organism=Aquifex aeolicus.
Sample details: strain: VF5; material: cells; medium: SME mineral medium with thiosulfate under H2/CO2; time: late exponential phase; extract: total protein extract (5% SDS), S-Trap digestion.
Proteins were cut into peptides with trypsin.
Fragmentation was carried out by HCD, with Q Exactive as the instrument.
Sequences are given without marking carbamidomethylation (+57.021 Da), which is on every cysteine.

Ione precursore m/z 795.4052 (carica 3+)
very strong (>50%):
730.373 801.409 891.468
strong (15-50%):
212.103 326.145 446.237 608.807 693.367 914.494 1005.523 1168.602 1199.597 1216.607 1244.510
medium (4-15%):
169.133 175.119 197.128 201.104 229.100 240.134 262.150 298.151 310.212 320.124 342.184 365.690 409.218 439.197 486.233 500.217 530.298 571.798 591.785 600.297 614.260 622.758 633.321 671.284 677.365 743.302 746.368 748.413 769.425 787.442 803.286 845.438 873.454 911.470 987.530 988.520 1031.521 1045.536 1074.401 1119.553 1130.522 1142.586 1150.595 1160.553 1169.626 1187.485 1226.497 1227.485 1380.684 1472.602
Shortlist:
* EKPVLGYFAYPNNPTGNLFSR (confidence 90%)
Bonds covered: 7 of 20; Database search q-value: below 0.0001; Residues whose order the peaks leave open: E1-Y10, P14-T15, G16-L18
Fragment ions:
y1	175.12
b2-H2O	240.13
y2	262.15
int. PVL	310.21
int. PNN	326.15
y3	409.22
int. GYFA	439.20
y8++	446.24
int. PVLGY	530.30
y11-NH3++	600.30
y11++	608.81
int. PVLGYF	677.37
y6	693.37
b7-H2O	769.43
y8-H2O	873.45
y8	891.47
b9-H2O	987.53
b9-NH3	988.52
y10	1119.55
b10-H2O	1150.60
b10	1168.60
y11	1216.61
Likely also present: VGDPMNEDTDLGPMIAPSELER [z=3] - b5 500.22, b6 614.26, y5 633.32, y6 730.37, b7 743.30, y7 801.41, y8 914.49, y9 1045.54, b10 1074.40, y10 1142.59, b11 1187.49, b12 1244.51, b14 1472.60